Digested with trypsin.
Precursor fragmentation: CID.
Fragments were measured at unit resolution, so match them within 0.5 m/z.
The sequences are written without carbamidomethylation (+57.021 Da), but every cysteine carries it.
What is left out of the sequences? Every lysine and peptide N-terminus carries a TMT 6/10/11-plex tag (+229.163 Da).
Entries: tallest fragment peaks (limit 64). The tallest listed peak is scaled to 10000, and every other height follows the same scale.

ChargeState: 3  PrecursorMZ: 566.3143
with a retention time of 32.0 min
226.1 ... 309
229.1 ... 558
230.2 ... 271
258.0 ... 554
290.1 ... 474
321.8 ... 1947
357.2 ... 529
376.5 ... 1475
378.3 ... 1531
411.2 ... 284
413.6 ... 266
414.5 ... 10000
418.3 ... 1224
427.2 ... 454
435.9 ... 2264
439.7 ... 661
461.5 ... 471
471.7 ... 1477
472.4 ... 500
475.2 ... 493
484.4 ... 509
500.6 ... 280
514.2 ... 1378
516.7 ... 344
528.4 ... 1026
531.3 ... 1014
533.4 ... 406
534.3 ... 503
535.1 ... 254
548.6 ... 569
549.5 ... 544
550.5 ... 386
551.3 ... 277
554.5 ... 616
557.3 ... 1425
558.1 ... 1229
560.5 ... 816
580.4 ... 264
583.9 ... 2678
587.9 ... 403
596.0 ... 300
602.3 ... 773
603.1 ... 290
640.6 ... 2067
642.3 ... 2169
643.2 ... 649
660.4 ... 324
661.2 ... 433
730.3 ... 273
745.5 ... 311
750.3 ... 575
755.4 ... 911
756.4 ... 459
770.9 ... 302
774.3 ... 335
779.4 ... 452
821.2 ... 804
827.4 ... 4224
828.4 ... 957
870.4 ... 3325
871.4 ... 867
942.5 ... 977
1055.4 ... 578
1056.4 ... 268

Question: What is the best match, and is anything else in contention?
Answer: GQVQLDPQALQDR (confident)

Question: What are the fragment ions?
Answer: y7^2 (414.5) | y7 (827.4) | b6 (870.4) | b9^2 (583.9) | b6^2 (435.9) | b4 (642.3) | b10^2 (640.6) | b4^2 (321.8) | b5^2 (378.3) | y8^2 (471.7) | b3 or y4-NH3 (514.2) | y3 (418.3) | y9^2 (528.4) | y4 (531.3) | y8 (942.5) | y7 iso1 (828.4) | b5 (755.4) | b6 iso1 (871.4) | precursor-H2O^3 (560.5) | y5 (602.3) | b4 iso1 (643.2) | y9 (1055.4) | y2 (290.1) | b5 iso1 (756.4) | y5 iso1 (603.1) | y6 (730.3) | y9 iso1 (1056.4)